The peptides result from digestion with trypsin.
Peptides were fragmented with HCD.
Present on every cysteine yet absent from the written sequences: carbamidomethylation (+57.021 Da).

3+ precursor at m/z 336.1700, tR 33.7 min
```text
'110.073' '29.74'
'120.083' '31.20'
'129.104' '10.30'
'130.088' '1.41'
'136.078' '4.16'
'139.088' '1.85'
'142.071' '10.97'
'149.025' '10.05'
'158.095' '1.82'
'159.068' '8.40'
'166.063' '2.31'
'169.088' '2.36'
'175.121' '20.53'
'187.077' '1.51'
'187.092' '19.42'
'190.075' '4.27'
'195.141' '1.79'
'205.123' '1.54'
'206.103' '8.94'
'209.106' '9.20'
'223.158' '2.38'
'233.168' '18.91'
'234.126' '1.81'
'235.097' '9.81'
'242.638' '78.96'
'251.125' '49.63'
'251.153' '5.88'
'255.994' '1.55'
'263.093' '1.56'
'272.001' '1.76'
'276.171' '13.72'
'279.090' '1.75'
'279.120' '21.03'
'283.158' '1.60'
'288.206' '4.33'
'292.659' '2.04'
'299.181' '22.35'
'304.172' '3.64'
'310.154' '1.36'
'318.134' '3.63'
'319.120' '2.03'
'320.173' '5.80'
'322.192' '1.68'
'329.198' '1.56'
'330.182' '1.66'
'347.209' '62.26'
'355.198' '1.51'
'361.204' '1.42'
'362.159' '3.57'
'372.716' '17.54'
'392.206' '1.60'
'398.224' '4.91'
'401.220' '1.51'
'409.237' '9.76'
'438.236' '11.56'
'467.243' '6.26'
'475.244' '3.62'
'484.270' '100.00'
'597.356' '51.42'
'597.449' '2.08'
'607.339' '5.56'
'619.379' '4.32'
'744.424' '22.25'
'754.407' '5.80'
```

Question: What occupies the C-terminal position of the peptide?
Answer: Arginine [R].

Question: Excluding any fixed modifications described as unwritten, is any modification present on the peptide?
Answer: Modifications to report: none.

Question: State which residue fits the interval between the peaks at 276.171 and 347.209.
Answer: Gap 71.038: alanine (A), residue mass 71.037.

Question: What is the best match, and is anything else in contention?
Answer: MMFIHATR (99%)

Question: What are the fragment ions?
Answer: 175.121: y1, 276.171: y2, 347.209: y3, 484.270: y4, 242.638: y4^2+, 597.356: y5, 299.181: y5^2+, 744.424: y6, 372.716: y6^2+, 438.236: y7^2+, 263.093: b2, 158.095: y1-NH3, 329.198: y3-H2O, 330.182: y3-NH3, 467.243: y4-NH3, 234.126: y4-NH3^2+, 235.097: a2, 209.106: internal HA, 223.158: internal IH-CO, 251.125: internal MF-CO, 251.153: internal IH, 279.120: internal MF, 310.154: internal HAT, 322.192: internal IHA, 392.206: internal MFI, 398.224: internal FIH, 110.073: imm H, 120.083: imm F

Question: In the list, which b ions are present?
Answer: b2.

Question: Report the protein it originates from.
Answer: F-box only protein 38 (FBXO38, Q6PIJ6), residues 948 to 955.

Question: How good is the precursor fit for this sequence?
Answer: -0.7 ppm, based on a calculated m/z of 336.1702.

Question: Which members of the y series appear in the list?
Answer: y1, y2, y3, y4, y5, y6 and y7.